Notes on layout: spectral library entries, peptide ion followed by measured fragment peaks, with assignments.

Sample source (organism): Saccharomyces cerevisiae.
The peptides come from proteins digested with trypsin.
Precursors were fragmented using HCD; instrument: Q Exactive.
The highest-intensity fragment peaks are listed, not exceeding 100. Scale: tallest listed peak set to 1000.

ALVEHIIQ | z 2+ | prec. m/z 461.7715
BEGIN PEAKS
    68.154 / 14
    68.158 / 22
    68.161 / 12
    70.066 / 17
    72.081 / 120 <immonium V>
    73.047 / 19
    74.006 / 16
    84.045 / 67 <immonium E-H2O>
    84.081 / 24
    86.097 / 1000 <immonium L/I>
    87.055 / 18
    88.040 / 38
    91.058 / 63
    101.071 / 54 <immonium Q>
    102.055 / 17 <immonium E>
    110.071 / 157 <immonium H>
    120.081 / 19
    127.086 / 40
    129.102 / 48
    130.050 / 234 <y1-NH3>
    130.086 / 18
    136.076 / 94
    140.071 / 12
    144.080 / 12
    147.076 / 429 <y1>
    147.113 / 48
    149.045 / 52
    157.133 / 707 <a2>
    158.092 / 24
    167.055 / 65
    175.118 / 53
    185.128 / 243 <b2>
    185.164 / 21
    187.144 / 22
    192.109 / 19
    199.180 / 104 <internal II-CO>
    223.155 / 12 <internal HI-CO>
    225.041 / 15
    227.175 / 22 <internal II>
    234.123 / 16
    235.155 / 69
    246.156 / 35
    251.150 / 79 <internal HI>
    260.160 / 21 <y2>
    260.194 / 13
    267.108 / 65 <internal EH>
    284.197 / 14 <b3>
    285.161 / 14
    341.017 / 60
    348.168 / 14 <internal VEH-H2O>
    355.161 / 14
    359.027 / 526
    366.176 / 209 <internal VEH>
    380.192 / 69 <internal EHI>
    383.214 / 81
    429.088 / 224
    432.254 / 40
    443.810 / 18
    445.116 / 42
    451.266 / 17
    455.255 / 14
    479.260 / 240 <internal LVEH>
    493.277 / 15 <y4-NH3>
    510.301 / 61 <y4>
    513.342 / 14
    520.289 / 13
    522.297 / 15
    529.250 / 15
    550.298 / 90 <b5>
    569.313 / 24
    583.274 / 20
    592.343 / 108
    635.382 / 19 <a6>
    656.241 / 14
    663.383 / 128 <b6>
    696.353 / 44
    738.410 / 82 <y6>
    834.454 / 13
END PEAKS
How sure: very likely

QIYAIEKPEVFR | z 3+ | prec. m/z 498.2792
BEGIN PEAKS
    110.071 / 518
    111.044 / 90
    120.081 / 383 <immonium F>
    125.107 / 77
    126.091 / 243
    129.055 / 91
    129.065 / 65
    129.102 / 751
    130.086 / 111
    136.075 / 1000 <immonium Y>
    147.113 / 242
    157.133 / 88
    158.117 / 399
    169.133 / 77
    171.112 / 163
    173.128 / 70
    175.119 / 368 <y1>
    185.128 / 67
    196.144 / 194
    197.128 / 215
    207.112 / 113
    214.155 / 248 <a2>
    216.135 / 62
    219.150 / 80
    224.138 / 65 <b2-H2O>
    227.102 / 90
    234.144 / 280
    235.107 / 74
    240.134 / 397
    247.142 / 102
    271.201 / 77
    310.177 / 69
    314.172 / 58 <internal AIE>
    324.178 / 85 <y5++>
    326.171 / 101 <internal PEV>
    386.215 / 680
    388.183 / 87 <b3-NH3>
    388.229 / 74 <y6++>
    421.258 / 101 <y3>
    458.241 / 96 <b4-H2O>
    459.251 / 66
    492.609 / 76 <precursor-NH3+++>
    509.283 / 111 <y8++>
    523.272 / 360
    544.805 / 115 <y9++>
    550.307 / 64 <y4>
    604.191 / 188
    626.842 / 74
    636.355 / 242
    647.352 / 986 <y5>
    691.420 / 64
    699.403 / 326
    733.231 / 111
    753.326 / 62
    775.436 / 195 <y6>
    850.447 / 182
    904.483 / 66 <y7>
    950.518 / 63
END PEAKS
How sure: near certain

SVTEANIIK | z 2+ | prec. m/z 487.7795
BEGIN PEAKS
    68.018 / 12
    72.081 / 84 <immonium V>
    73.011 / 11
    74.061 / 28 <immonium T>
    84.045 / 15 <immonium E-H2O>
    84.081 / 25 <immonium K-NH3>
    86.097 / 120 <immonium L/I>
    87.056 / 36 <immonium N>
    101.071 / 16
    114.091 / 34
    117.055 / 28
    129.102 / 27 <y1-H2O>
    130.086 / 33 <y1-NH3>
    147.112 / 76 <y1>
    157.133 / 29
    159.112 / 1000 <a2>
    185.128 / 13
    187.107 / 241 <b2>
    203.102 / 40 <internal TE-CO>
    213.086 / 11 <internal TE-H2O>
    228.134 / 11 <internal NI>
    231.097 / 51 <internal TE>
    260.196 / 44 <y2>
    288.154 / 19 <b3>
    299.170 / 27 <internal ANI>
    302.135 / 13 <internal TEA>
    315.128 / 15 <internal EAN>
    373.280 / 19 <y3>
    394.728 / 17 <y7++>
    416.176 / 57 <internal TEAN>
    428.212 / 11 <internal EANI>
    470.203 / 13
    478.771 / 16 <precursor-H2O++>
    484.241 / 12
    501.264 / 27
    511.251 / 15
    512.234 / 24
    529.260 / 64
    558.359 / 110 <y5>
    642.344 / 12
    687.402 / 61 <y6>
    697.353 / 14 <b7-H2O>
    771.418 / 10 <y7-NH3>
    788.448 / 296 <y7>
    860.472 / 14
END PEAKS
How sure: near certain